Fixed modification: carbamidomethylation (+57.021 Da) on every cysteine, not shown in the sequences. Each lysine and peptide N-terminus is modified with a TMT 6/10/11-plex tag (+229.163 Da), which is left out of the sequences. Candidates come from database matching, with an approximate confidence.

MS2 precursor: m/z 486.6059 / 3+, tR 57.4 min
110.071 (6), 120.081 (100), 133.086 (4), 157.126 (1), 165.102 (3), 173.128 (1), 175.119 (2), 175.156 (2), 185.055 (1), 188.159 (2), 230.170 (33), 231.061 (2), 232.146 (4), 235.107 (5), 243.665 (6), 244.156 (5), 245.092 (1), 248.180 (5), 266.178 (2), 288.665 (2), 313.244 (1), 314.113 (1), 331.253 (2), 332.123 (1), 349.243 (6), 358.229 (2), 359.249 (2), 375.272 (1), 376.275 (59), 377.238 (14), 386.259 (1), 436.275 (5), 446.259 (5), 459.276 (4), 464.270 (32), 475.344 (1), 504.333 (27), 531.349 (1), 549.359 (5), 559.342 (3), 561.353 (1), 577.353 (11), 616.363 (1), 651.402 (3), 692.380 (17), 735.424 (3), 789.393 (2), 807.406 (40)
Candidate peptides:
* FSIDDFQK | 99%
PTMs: only the fixed ones
Formula: C62[13C]8H106N12[15N]2O19
Monoisotopic mass: 1456.7968 Da
Precursor mass error: -0.6 ppm
Cleavages seen: 7 of 7
Identified fragments: immonium F 120.081, tag ion 230.170, internal DD 231.061, y2-NH3^2 244.156, a1 349.243, y1-NH3 359.249, y1 376.275, b1 377.238, a2 436.275, b2-H2O 446.259, b2 464.270, y2 504.333, a3 549.359, b3-H2O 559.342, b3 577.353, y3 651.402, b4 692.380, b5-H2O 789.393, b5 807.406

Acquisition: Enzyme: trypsin.